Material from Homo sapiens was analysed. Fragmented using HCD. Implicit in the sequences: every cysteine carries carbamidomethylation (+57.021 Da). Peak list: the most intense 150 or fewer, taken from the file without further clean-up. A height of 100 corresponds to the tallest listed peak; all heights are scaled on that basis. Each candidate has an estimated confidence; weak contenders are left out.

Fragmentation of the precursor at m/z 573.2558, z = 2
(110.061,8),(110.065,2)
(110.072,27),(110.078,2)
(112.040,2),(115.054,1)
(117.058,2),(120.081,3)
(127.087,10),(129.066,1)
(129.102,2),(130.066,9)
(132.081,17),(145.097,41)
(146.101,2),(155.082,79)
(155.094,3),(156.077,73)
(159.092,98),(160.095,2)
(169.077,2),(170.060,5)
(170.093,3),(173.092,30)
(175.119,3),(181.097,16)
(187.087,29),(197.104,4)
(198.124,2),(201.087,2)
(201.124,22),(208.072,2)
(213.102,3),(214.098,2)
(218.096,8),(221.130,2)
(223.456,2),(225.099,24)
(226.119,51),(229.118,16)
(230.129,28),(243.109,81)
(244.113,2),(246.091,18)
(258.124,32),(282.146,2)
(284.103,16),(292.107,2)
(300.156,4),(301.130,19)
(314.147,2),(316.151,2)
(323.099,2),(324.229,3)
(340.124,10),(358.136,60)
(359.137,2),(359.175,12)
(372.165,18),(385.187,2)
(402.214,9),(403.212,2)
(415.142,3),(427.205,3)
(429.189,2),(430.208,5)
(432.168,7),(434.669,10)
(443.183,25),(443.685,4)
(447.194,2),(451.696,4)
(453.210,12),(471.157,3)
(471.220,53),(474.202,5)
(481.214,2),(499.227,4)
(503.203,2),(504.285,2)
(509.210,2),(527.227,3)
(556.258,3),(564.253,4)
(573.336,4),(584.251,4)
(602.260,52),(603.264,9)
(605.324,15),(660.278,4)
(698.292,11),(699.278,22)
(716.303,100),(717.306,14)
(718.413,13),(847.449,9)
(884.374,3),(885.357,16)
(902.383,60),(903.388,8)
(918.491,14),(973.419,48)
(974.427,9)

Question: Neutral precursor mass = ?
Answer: That works out to 1144.497 Da: (m/z − 1.00728) × 2.

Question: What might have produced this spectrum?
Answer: ATAWNMLDSH [99%]

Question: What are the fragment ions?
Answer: 110.072 -> H immonium; 145.097 -> a2; 146.101 -> a2 iso1; 155.082 -> b2-H2O; 156.077 -> y1; 159.092 -> W immonium; 160.095 -> W immonium iso1; 173.092 -> b2; 201.124 -> int. LD-CO; 218.096 -> int. NM-CO; 225.099 -> y2-H2O; 226.119 -> b3-H2O; 229.118 -> int. LD; 230.129 -> int. AW-CO; 243.109 -> y2; 244.113 -> y2 iso1; 246.091 -> int. NM; 258.124 -> int. AW; 301.130 -> int. WN; 316.151 -> int. LDS; 340.124 -> y3-H2O; 358.136 -> y3; 359.137 -> y3 iso1; 359.175 -> int. NML; 372.165 -> int. AWN; 402.214 -> a4; 430.208 -> b4; 432.168 -> int. WNM; 443.183 -> y7-NH3(2+); 443.685 -> y7-NH3(2+) iso1; 447.194 -> int. MLDS; 451.696 -> y7(2+); 453.210 -> y4-H2O; 471.220 -> y4; 474.202 -> int. NMLD; 527.227 -> b5-NH3; 564.253 -> precursor-H2O(2+); 584.251 -> y5-H2O; 602.260 -> y5; 603.264 -> y5 iso1; 698.292 -> y6-H2O; 699.278 -> y6-NH3; 716.303 -> y6; 717.306 -> y6 iso1; 884.374 -> y7-H2O; 885.357 -> y7-NH3; 902.383 -> y7; 903.388 -> y7 iso1; 973.419 -> y8; 974.427 -> y8 iso1